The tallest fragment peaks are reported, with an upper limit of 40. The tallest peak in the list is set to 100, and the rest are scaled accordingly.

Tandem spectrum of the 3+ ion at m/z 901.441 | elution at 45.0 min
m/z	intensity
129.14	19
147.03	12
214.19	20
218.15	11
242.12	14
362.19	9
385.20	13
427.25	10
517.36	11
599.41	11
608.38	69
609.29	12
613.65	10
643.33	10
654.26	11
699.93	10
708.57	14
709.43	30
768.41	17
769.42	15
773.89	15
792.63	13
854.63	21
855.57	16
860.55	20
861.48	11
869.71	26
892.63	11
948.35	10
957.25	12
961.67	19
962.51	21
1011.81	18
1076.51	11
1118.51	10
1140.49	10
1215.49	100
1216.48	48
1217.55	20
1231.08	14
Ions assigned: 1215.49 -> y12, 608.38 -> y12^2, 1216.48 -> y12 iso1, 709.43 -> y21-H2O^3, 214.19 -> a2, 129.14 -> y1-H2O, 242.12 -> b2, 1231.08 -> y24^2, 792.63 -> b15^2, 147.03 -> y1, 957.25 -> b9-H2O, 643.33 -> y19^3 or b12-H2O^2, 1118.51 -> y11, 948.35 -> y9, 362.19 -> y4
Candidate: QLTESSEEAKEAAIPGLNEDEVASGK
Posterior probability: 90%
Monoisotopic mass: 2701.2930 Da | Matched intensity: 52% | Bonds covered: 6 of 25 | Protein match: Nuclear autoantigenic sperm protein (Nasp, Q99MD9) | Organism: Mus musculus | Neutral mass: 2701.301 Da | Order taken from the database: Q1-L2, T3-I14, G16-L17, N18-V22, A23-G25

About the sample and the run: Digestion enzyme: trypsin. The measurements used Orbitrap Fusion as the mass spectrometer and HCD for fragmentation. Fragments were measured at unit resolution, so match them within 0.5 m/z.